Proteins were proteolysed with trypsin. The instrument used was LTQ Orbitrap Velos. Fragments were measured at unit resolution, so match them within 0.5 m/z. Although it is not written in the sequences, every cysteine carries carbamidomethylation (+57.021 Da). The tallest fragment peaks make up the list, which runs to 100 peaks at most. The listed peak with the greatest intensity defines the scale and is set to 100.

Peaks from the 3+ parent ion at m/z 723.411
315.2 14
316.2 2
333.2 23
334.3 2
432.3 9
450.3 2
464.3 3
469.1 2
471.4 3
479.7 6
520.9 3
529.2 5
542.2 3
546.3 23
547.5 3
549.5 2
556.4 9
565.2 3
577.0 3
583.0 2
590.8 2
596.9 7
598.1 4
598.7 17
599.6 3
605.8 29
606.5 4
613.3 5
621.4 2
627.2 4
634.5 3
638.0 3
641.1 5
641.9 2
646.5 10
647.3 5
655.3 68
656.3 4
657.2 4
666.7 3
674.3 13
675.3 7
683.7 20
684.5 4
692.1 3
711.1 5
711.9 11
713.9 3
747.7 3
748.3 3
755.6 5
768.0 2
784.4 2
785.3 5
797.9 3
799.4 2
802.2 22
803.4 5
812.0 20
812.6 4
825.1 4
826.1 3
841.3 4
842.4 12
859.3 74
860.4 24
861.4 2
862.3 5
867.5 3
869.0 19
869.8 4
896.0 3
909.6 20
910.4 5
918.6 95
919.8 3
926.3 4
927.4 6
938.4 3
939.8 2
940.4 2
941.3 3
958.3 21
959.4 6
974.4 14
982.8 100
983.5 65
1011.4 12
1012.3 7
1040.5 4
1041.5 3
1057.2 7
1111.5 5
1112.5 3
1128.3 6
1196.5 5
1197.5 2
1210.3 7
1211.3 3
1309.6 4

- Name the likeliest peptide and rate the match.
  GSKINISQVIAVVGQQNVEGK
Match confidence: 99%

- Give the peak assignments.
  982.8 b19++ | 918.6 b18++ | 859.3 y8 | 655.3 b13++ | 605.8 b12++ | 860.4 y8 M+1 | 333.2 y3 | 546.3 y5 | 802.2 y7 | 958.3 y9 | 683.7 b14++ | 812.0 b16++ | 909.6 b18-H2O++ or b9-H2O | 869.0 b17++ | 315.2 y3-H2O | 974.4 b19-H2O++ or b19-NH3++ | 674.3 y6 | 1011.4 b20++ | 842.4 y8-NH3 | 646.5 b13-H2O++ | 432.3 y4 | 675.3 y6 M+1 | 927.4 b9 | 959.4 y9 M+1 | 613.3 b6

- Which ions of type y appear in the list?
  y3, y4, y5, y6, y7, y8 and y9.

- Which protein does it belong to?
  DNA-directed RNA polymerase II subunit RPB1 (POLR2A, P24928), residues 776 to 796.